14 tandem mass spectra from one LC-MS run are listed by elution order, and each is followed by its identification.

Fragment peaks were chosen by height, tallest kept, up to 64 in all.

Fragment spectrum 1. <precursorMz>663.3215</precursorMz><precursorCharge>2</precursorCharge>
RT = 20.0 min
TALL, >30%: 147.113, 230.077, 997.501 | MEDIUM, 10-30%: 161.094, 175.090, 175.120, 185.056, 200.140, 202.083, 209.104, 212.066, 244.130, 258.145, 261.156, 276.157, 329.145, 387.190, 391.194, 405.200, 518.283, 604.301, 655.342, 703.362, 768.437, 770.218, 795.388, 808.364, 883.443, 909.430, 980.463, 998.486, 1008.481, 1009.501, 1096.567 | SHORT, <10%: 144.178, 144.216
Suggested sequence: DNVNDLHIEEK
Match probability: 99%
Modifications: none
Formula: C55H88N16O22
Theoretical neutral mass: 1324.6259 Da
Backbone bonds with an ion: 9 of 10
Precursor neutral mass: 1324.628 Da
Peaks accounted for: 230.08 b2 | 997.50 y8 | 147.11 y1 | 276.16 y2 | 258.15 y2-H2O | 655.34 y5 | 405.20 y3 | 768.44 y6 | 518.28 y4 | 329.15 b3 | 387.19 y3-H2O | 883.44 y7 | 212.07 b2-H2O | 980.46 y8-NH3 | 808.36 b7 | 202.08 a2 | 1096.57 y9

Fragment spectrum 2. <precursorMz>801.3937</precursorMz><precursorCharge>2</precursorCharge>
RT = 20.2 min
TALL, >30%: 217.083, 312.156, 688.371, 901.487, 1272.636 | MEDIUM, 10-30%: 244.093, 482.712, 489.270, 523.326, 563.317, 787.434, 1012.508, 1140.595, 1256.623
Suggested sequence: DTIDQQNVAQDNLK
Match probability: 90%
Modifications: none
Formula: C65H108N20O27
Theoretical neutral mass: 1600.7693 Da
Backbone bonds with an ion: 6 of 13
Precursor neutral mass: 1600.773 Da
Peaks accounted for: 688.37 y6 | 312.16 b3-H2O | 901.49 y8 | 217.08 b2 | 1272.64 y11 | 1012.51 y9-NH3 | 489.27 y4 | 787.43 y7 | 1140.60 y10-NH3 | 244.09 int(DQ)

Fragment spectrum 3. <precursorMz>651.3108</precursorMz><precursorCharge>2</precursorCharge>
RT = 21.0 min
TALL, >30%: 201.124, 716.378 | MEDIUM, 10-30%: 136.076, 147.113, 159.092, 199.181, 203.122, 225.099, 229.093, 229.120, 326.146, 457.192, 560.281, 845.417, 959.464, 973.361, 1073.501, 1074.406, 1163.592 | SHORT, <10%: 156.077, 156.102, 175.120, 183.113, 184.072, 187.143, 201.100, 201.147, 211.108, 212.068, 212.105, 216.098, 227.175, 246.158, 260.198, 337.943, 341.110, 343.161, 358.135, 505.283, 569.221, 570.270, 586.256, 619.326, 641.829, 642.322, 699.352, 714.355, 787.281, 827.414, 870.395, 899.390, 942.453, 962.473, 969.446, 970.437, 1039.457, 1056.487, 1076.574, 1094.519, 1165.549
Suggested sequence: DINNEPNNMIK
Match probability: 99%
Modifications: none
Formula: C53H88N16O20S
Theoretical neutral mass: 1300.6082 Da
Backbone bonds with an ion: 8 of 10
Precursor neutral mass: 1300.607 Da
Peaks accounted for: 201.12 a2 | 716.38 y6 | 147.11 y1 | 1073.50 y9 | 845.42 y7 | 959.46 y8 | 229.09 int(NN) | 326.15 int(PNN) | 229.12 b2 | 260.20 y2 | 586.26 b5 | 201.10 int(NN-CO) | 358.14 int(NNE) | 1056.49 y9-NH3 | 827.41 y7-H2O | 212.11 int(PN) | 570.27 int(PNNMI) | 699.35 y6-NH3 | 619.33 y5 | 343.16 b3 | 505.28 y4 | 569.22 b5-NH3 | 942.45 y8-NH3 | 211.11 b2-H2O

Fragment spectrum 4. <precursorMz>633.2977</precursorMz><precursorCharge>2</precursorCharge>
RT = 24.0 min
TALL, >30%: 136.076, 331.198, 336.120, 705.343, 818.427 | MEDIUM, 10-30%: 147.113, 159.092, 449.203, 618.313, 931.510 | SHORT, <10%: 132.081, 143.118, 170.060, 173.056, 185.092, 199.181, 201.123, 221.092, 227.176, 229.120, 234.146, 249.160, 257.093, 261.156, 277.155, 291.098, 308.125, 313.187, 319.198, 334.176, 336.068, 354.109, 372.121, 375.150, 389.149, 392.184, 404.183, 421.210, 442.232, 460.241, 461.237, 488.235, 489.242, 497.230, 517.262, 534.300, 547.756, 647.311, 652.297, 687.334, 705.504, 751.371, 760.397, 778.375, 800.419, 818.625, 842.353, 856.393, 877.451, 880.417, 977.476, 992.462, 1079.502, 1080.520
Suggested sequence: WSDVC[Carbamidomethyl]GLETAK
Match probability: 90%
Modifications: carbamidomethylation on C5
Formula: C54H84N14O19S
Theoretical neutral mass: 1264.5758 Da
Backbone bonds with an ion: 6 of 10
Precursor neutral mass: 1264.581 Da
Peaks accounted for: 159.09 imm W | 147.11 y1 | 778.38 y7 | 1079.50 y10 | 992.46 y9 | 201.12 y2-NH3 | 877.45 y8 | 319.20 y3 | 389.15 b3

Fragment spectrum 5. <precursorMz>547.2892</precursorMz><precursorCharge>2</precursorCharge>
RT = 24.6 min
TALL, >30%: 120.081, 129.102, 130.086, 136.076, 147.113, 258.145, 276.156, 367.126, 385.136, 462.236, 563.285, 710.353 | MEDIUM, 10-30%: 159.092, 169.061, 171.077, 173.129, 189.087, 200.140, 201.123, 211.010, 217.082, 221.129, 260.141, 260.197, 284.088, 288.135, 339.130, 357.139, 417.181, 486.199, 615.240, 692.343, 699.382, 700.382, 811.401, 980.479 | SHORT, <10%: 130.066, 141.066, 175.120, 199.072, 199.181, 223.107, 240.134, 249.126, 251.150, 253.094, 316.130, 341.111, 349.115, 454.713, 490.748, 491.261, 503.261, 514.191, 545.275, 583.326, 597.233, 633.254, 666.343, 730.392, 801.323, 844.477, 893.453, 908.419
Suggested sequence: LSYFHDLAK
Match probability: 99%
Modifications: none
Formula: C52H76N12O14
Theoretical neutral mass: 1092.5604 Da
Backbone bonds with an ion: 5 of 8
Precursor neutral mass: 1092.564 Da
Peaks accounted for: 147.11 y1 | 120.08 imm F | 130.09 y1-NH3 | 129.10 y1-H2O | 136.08 imm Y | 200.14 y2-H2O | 980.48 y8 | 173.13 a2 | 201.12 b2 | 730.39 y6 | 583.33 y5 | 893.45 y7 | 490.75 y8 2+

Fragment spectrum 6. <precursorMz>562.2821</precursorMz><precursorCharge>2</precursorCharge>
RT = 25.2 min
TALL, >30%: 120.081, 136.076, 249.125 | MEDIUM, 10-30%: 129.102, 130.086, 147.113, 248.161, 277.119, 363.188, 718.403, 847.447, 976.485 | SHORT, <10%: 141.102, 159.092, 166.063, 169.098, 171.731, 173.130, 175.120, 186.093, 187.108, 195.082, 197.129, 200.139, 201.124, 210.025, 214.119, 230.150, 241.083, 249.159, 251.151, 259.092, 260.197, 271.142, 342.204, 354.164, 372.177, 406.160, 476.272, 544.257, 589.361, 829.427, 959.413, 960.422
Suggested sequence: FEEELIDTK
Match probability: 99%
Modifications: none
Formula: C50H78N10O19
Theoretical neutral mass: 1122.5445 Da
Backbone bonds with an ion: 8 of 8
Precursor neutral mass: 1122.550 Da
Peaks accounted for: 120.08 imm F | 249.13 a2 | 847.45 y7 | 147.11 y1 | 129.10 y1-H2O | 248.16 y2 | 363.19 y3 | 277.12 b2 | 976.49 y8 | 130.09 y1-NH3 | 718.40 y6 | 476.27 y4 | 259.09 int(EE) | 589.36 y5 | 241.08 int(EE-H2O) | 829.43 y7-H2O | 372.18 int(EEL) | 342.20 int(LID) | 406.16 b3 | 230.15 y2-H2O

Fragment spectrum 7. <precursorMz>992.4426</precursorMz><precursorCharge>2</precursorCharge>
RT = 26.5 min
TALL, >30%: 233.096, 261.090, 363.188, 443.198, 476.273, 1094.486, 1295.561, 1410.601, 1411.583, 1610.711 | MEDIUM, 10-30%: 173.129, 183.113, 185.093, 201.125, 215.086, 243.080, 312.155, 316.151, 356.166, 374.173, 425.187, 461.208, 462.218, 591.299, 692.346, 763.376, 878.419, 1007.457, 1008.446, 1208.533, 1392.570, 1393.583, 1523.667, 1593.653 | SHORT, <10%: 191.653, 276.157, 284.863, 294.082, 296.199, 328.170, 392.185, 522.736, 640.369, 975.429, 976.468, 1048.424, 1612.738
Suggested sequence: EMLSIDSNSEDATDISEK
Match probability: 99%
Modifications: none
Formula: C79H130N20O37S
Theoretical neutral mass: 1982.8626 Da
Backbone bonds with an ion: 15 of 17
Precursor neutral mass: 1982.871 Da
Peaks accounted for: 1410.60 y13 | 261.09 b2 | 443.20 b4-H2O | 233.10 a2 | 363.19 y3 | 1610.71 y15 | 1295.56 y12 | 1094.49 y10 | 476.27 y4 | 173.13 int(LS-CO) | 201.13 int(LS) | 1523.67 y14 | 763.38 y7 | 591.30 y5 | 692.35 y6 | 374.17 b3 | 316.15 int(SID) | 1393.58 b13 | 183.11 int(LS-H2O) | 243.08 b2-H2O | 878.42 y8 | 356.17 b3-H2O | 1208.53 y11 | 1007.46 y9 | 461.21 b4 | 1392.57 y13-H2O | 276.16 y2

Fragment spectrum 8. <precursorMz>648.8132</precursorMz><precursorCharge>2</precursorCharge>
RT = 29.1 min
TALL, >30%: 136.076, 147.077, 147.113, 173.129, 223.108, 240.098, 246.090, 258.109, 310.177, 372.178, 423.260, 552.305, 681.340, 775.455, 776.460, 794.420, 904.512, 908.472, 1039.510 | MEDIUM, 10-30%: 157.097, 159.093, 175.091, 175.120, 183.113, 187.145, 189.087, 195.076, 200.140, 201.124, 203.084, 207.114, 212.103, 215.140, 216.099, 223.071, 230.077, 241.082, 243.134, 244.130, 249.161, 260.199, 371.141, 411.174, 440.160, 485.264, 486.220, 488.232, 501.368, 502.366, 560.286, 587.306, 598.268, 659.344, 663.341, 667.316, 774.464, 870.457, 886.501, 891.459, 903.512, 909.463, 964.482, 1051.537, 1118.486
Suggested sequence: EQMNLEELYK
Match probability: 99%
Modifications: none
Formula: C56H89N13O20S
Theoretical neutral mass: 1295.6068 Da
Backbone bonds with an ion: 8 of 9
Precursor neutral mass: 1295.612 Da
Peaks accounted for: 136.08 imm Y | 240.10 b2-H2O | 147.11 y1 | 1039.51 y8 | 681.34 y5 | 310.18 y2 | 908.47 y7 | 552.31 y4 | 794.42 y6 | 423.26 y3 | 246.09 int(MN) | 258.11 b2 | 372.18 int(LEE) | 215.14 int(LE-CO) | 663.34 y5-H2O | 243.13 int(LE) | 891.46 y7-NH3 | 486.22 int(NLEE) | 485.26 int(LEEL) | 598.27 b5-H2O | 241.08 b2-NH3 | 371.14 b3-H2O

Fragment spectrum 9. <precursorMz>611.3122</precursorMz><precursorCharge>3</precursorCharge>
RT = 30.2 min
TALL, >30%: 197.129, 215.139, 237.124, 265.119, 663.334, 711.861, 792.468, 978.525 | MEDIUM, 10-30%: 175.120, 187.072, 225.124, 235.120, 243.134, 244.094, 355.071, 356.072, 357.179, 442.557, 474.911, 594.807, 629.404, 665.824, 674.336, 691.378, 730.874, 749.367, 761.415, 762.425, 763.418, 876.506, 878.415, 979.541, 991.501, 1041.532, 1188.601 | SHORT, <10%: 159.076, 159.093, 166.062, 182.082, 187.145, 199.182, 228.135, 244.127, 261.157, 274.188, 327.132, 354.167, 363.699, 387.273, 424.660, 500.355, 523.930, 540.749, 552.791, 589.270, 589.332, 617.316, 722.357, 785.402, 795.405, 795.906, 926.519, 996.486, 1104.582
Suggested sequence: ELEINEILEHHDVNK
Match probability: 99%
Modifications: none
Formula: C79H126N22O28
Theoretical neutral mass: 1830.9112 Da
Backbone bonds with an ion: 9 of 14
Precursor neutral mass: 1830.915 Da
Peaks accounted for: 215.14 a2 | 225.12 b2-H2O | 991.50 y8 | 243.13 b2 | 730.87 y12 2+ | 674.34 y11 2+ | 357.18 int(EIN) | 878.42 y7 | 749.37 y6 | 665.82 y11-NH3 2+ | 261.16 y2 | 354.17 b3-H2O | 795.91 y13 2+ isotope | 552.79 y9 2+ | 1104.58 y9 | 795.41 y13 2+ | 244.13 y2-NH3 | 722.36 y12-NH3 2+ | 617.32 y10 2+

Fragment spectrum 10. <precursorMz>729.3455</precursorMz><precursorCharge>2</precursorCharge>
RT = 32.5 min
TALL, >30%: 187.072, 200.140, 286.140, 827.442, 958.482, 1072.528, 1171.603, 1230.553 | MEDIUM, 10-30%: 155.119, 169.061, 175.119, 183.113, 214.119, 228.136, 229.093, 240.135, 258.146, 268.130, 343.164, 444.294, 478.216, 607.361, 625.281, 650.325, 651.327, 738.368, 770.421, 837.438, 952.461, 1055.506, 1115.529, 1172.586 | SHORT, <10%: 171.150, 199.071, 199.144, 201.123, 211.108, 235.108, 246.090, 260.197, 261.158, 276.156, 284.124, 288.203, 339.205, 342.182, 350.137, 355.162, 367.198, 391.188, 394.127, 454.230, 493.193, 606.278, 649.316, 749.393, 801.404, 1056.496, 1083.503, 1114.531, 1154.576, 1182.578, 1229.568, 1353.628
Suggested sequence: NIDYDVIFSDEK
Match probability: 99%
Modifications: none
Formula: C65H96N14O24
Theoretical neutral mass: 1456.6722 Da
Backbone bonds with an ion: 9 of 11
Precursor neutral mass: 1456.676 Da
Peaks accounted for: 200.14 a2 | 1230.55 y10 | 228.14 b2 | 625.28 y5 | 1115.53 y9 | 738.37 y6 | 952.46 y8 | 343.16 b3 | 478.22 y4 | 837.44 y7 | 258.15 y2-H2O | 394.13 int(DYD) | 493.19 int(DYDV) | 276.16 y2 | 350.14 int(FSD) | 211.11 b2-NH3 | 391.19 y3
Likely co-fragmented peptide: EGVVNMGYYGVLR (2+), giving 175.12 y1 | 187.07 b2 | 286.14 b3 | 288.20 y2 | 444.29 y4 | 607.36 y5 | 770.42 y6 | 827.44 y7 | 958.48 y8 | 1072.53 y9 | 1171.60 y10

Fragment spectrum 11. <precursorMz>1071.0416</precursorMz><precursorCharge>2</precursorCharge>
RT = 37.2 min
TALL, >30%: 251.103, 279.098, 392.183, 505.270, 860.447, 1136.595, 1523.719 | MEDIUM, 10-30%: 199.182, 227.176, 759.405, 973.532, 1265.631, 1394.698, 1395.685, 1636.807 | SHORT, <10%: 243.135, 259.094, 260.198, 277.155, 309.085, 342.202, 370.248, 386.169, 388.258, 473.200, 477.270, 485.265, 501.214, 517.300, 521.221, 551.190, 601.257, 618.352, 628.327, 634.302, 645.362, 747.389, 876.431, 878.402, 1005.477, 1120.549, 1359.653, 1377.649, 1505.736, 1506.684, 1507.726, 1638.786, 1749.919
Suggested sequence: DYLLLEEEYITNQEQIK
Match probability: 99%
Modifications: none
Formula: C96H149N21O34
Theoretical neutral mass: 2140.0576 Da
Backbone bonds with an ion: 14 of 16
Precursor neutral mass: 2140.069 Da
Peaks accounted for: 392.18 b3 | 279.10 b2 | 860.45 y7 | 505.27 b4 | 251.10 a2 | 1523.72 y12 | 1136.60 y9 | 973.53 y8 | 1636.81 y13 | 759.41 y6 | 1265.63 y10 | 1394.70 y11 | 199.18 int(LL-CO) | 227.18 int(LL) | 260.20 y2 | 618.35 b5 | 517.30 y4 | 1005.48 b8 | 876.43 b7 | 1377.65 y11-NH3 | 1506.68 y12-NH3 | 645.36 y5 | 243.14 int(LE) | 388.26 y3 | 370.25 y3-H2O | 1749.92 y14 | 477.27 a4 | 473.20 int(TNQE) | 628.33 y5-NH3 | 485.27 int(LLEE) | 1505.74 y12-H2O | 259.09 int(EE) | 386.17 int(QEQ) | 277.16 int(YL) | 747.39 b6

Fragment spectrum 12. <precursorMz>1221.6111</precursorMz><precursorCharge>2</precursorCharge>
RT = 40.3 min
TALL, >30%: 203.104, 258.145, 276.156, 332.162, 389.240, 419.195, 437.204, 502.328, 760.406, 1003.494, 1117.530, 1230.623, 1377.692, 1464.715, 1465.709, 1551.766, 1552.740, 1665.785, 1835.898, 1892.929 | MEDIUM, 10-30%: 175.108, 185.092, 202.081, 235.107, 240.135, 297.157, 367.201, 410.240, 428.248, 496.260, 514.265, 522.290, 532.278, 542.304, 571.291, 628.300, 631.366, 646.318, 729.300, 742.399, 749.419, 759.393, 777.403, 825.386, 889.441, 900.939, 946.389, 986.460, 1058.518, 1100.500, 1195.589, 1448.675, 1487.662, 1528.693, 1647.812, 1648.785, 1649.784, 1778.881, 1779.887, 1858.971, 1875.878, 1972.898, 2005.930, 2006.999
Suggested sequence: TTFSLGGLNSSFINNEEELIEK
Match probability: 99%
Modifications: none
Formula: C107H168N26O39
Theoretical neutral mass: 2441.1962 Da
Backbone bonds with an ion: 18 of 21
Precursor neutral mass: 2441.208 Da
Peaks accounted for: 1117.53 y9 | 1665.79 y14 | 1892.93 y17 | 1551.77 y13 | 419.20 b4-H2O | 1230.62 y10 | 1377.69 y11 | 1465.71 y12 isotope | 1464.72 y12 | 502.33 y4 | 1835.90 y16 | 760.41 y6 | 389.24 y3 | 276.16 y2 | 1003.49 y8 | 437.20 b4 | 203.10 b2 | 258.15 y2-H2O | 332.16 b3-H2O | 1779.89 y15 isotope | 532.28 b5-H2O | 631.37 y5 | 646.32 b7-H2O | 185.09 b2-H2O | 889.44 y7 | 1875.88 y17-NH3 | 235.11 int(FS) | 1778.88 y15 | 759.39 b8-H2O | 742.40 y6-H2O | 1100.50 y9-NH3 | 175.11 a2 | 1649.78 y14-NH3 isotope | 749.42 a8 | 1647.81 y14-H2O | 986.46 y8-NH3 | 1648.79 y14-NH3 | 777.40 b8 | 202.08 int(NS)

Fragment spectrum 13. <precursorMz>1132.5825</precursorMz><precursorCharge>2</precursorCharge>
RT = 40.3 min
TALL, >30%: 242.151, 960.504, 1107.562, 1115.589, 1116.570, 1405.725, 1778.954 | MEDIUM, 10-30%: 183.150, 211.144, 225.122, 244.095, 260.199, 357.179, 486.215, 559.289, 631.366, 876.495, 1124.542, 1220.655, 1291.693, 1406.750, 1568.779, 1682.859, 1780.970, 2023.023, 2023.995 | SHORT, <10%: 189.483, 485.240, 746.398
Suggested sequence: LQDEPLYNAIFSQNLEEIK
Match probability: 99%
Modifications: none
Formula: C102H158N24O34
Theoretical neutral mass: 2263.1372 Da
Backbone bonds with an ion: 11 of 18
Precursor neutral mass: 2263.150 Da
Peaks accounted for: 1107.56 y9 | 1778.95 y15 | 1405.73 y12 | 242.15 b2 | 960.50 y8 | 1568.78 y13 | 1220.66 y10 | 1291.69 y11 | 357.18 b3 | 211.14 int(PL) | 2023.02 y17 | 225.12 b2-NH3 | 486.22 b4 | 631.37 y5 | 559.29 int(PLYNA) | 244.10 int(QD) | 183.15 int(PL-CO) | 260.20 y2 | 485.24 int(QNLE)

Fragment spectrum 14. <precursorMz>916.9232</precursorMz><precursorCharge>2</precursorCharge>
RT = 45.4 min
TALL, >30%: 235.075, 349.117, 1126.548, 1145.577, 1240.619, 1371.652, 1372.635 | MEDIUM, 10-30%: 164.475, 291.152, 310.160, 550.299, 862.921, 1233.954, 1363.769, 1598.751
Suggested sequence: SM[Oxidation]NIMNSFINDIFDR
Match probability: 90%
Modifications: oxidation on M2
Formula: C78H121N21O26S2
Theoretical neutral mass: 1831.8233 Da
Backbone bonds with an ion: 6 of 14
Precursor neutral mass: 1831.832 Da
Peaks accounted for: 1371.65 y11 | 235.08 b2 | 349.12 b3 | 1126.55 y9 | 1240.62 y10 | 550.30 y4 | 1598.75 y13

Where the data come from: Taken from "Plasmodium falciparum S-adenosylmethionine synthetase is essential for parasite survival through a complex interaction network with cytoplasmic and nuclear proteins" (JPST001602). The sample: organism: Plasmodium falciparum; strain: NF54; extract: streptavidin pull-down of biotinylated proteins; method: nanoLC-MS/MS Orbitrap Exploris 480 DDA positive mode. Proteolysis was carried out with trypsin. For these spectra the fragmentation method was HCD.